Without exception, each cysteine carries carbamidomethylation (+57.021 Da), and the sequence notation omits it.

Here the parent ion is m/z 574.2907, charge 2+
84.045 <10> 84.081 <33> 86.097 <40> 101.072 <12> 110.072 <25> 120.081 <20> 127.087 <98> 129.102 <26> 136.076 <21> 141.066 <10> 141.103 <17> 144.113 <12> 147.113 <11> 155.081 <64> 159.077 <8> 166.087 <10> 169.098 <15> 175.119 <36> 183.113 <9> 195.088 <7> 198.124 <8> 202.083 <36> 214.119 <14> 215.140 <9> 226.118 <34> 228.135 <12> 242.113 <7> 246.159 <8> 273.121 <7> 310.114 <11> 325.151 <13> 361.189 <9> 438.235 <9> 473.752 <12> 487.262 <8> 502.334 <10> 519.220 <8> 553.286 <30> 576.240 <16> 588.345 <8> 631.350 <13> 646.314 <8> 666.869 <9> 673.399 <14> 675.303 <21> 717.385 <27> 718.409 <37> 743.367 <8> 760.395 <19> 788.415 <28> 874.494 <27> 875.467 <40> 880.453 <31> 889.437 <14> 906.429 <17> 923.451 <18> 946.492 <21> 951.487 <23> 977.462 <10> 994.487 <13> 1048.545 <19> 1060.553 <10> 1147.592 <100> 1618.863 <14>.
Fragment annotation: 84.08 imm(K-NH3), 86.10 imm(L/I), 175.12 y1, 202.08 b2, 273.12 b3, 438.24 y8++, 473.75 y9++, 673.40 y6, 788.42 y7, 875.47 y8, 946.49 y9, 1060.55 y10
Proposed sequence: SNASDAADKLR
Confidence in the match: confident, 99%
Formula: C45H78N16O19
Precursor error: +3.4 ppm
Share of listed intensity explained: 22%
Bonds covered: 6 of 10
Protein: Chaperone protein HtpG (htpG, Q9I3C5)
Location: 40-50
Observed mass: 1146.567 Da
Order taken from the database: A6-L10

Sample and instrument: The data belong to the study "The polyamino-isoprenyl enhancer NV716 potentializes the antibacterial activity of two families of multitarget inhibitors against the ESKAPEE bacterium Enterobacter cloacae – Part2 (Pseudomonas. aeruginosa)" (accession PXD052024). Sample organism: Pseudomonas aeruginosa BWHPSA046. The sample: strain: PAO1; material: total cell lysate; extract: streptavidin enrichment of desthiobiotin-clicked proteins. Digestion was done with trypsin. Acquisition instrument: Q Exactive Plus. Where isotope peaks gave a fragment's charge, it was converted to its singly charged m/z.